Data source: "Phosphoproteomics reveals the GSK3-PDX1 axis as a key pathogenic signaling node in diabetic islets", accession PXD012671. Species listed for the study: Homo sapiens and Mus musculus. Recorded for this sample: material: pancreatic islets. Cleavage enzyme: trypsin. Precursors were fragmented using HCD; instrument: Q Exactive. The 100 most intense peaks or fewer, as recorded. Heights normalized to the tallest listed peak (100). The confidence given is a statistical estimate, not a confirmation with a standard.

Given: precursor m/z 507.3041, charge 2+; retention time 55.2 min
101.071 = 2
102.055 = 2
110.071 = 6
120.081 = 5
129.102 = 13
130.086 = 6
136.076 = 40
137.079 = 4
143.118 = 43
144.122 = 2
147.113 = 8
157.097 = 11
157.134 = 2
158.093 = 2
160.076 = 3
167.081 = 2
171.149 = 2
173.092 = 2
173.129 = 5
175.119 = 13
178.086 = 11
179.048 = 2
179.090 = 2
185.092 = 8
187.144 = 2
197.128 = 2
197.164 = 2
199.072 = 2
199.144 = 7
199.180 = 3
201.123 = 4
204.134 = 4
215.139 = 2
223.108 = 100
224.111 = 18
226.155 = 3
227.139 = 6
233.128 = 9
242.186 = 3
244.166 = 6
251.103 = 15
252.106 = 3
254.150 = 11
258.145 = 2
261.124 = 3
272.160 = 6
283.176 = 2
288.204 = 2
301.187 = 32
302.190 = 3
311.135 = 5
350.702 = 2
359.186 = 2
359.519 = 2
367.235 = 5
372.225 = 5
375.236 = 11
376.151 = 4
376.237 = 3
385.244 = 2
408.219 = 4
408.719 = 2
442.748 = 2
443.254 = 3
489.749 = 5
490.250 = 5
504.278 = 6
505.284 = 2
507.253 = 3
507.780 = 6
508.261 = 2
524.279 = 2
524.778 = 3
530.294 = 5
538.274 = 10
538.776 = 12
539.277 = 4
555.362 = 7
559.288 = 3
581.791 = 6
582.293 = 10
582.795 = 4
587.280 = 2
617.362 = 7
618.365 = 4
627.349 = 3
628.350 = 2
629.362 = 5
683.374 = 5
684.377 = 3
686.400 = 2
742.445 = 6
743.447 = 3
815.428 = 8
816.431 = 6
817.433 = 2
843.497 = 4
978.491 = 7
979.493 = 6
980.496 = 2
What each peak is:
y1 +K	147.113
y2 +G	204.134
y3 +P	301.187
y4 +A	372.225
y6 +SA	530.294
y7 +V	629.362
y8 +L	742.445
y9 +T	843.497
b2 +[Carbamidomethyl]-IT	272.160
b3 +L	385.244
y1-H2O	129.102
y1-NH3	130.086
y3-H2O	283.176
b2-H2O	254.150
b3-H2O	367.235
a1	143.118
a2	244.166
int VSA	258.145
a1 isotope	144.122
y3 isotope	302.190
y8 isotope	743.447
Candidate: [Carbamidomethyl]-ITLVSAAPGK
Confidence: good
Also possible: none found
Modifications: carbamidomethylation on the N-terminus
Molecular formula: C45H80N12O14
Monoisotopic mass: 1012.5917 Da
Backbone bonds with an ion: 8 of 9
Protein match: Acyl-coenzyme A thioesterase 13 (ACOT13, Q9NPJ3)
Organism: Homo sapiens
Observed mass: 1012.594 Da